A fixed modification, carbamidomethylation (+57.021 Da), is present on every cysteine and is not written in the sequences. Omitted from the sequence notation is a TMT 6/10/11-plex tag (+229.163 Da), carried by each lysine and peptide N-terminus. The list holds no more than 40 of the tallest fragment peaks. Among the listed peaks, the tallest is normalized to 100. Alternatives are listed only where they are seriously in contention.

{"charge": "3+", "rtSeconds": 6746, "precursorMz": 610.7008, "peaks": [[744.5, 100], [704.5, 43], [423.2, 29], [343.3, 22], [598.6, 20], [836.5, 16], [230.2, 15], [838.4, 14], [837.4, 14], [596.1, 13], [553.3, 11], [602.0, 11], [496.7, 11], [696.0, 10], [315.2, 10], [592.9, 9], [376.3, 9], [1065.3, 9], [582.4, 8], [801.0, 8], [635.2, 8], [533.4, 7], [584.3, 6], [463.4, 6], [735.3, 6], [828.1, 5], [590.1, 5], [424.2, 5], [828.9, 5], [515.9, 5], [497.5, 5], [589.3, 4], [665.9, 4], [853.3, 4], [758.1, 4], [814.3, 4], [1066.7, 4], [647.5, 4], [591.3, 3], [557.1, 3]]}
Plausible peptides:
1. LPPTSLKPDTFR, probability 99%
Taxon: Homo sapiens
Observed mass: 1829.081 Da
Order taken from the database: P2-S5, P8-D9, T10-R12
Peak annotations: 744.5 (y11++); 704.5 (b9++); 423.2 (y3); 343.3 (b1); 598.6 (b7++); 838.4 (b6); 553.3 (y7++); 496.7 (y6++ or y11+++); 315.2 (a1); 635.2 (y5); 424.2 (y3 M+1); 589.3 (b7-H2O++)

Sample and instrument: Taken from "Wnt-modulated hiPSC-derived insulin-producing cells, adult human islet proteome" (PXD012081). Sample source (organism): Homo sapiens. Recorded for this sample: run type: fraction series; material: hiPSC-derived pancreatic endocrine cells and adult pancreatic islets (mixed in TMT pool); extract: basic pH reversed-phase peptide fraction. Proteins were cut into peptides with trypsin. Precursors were fragmented using CID; instrument: Orbitrap Fusion. Fragment m/z values are accurate only to about 0.5.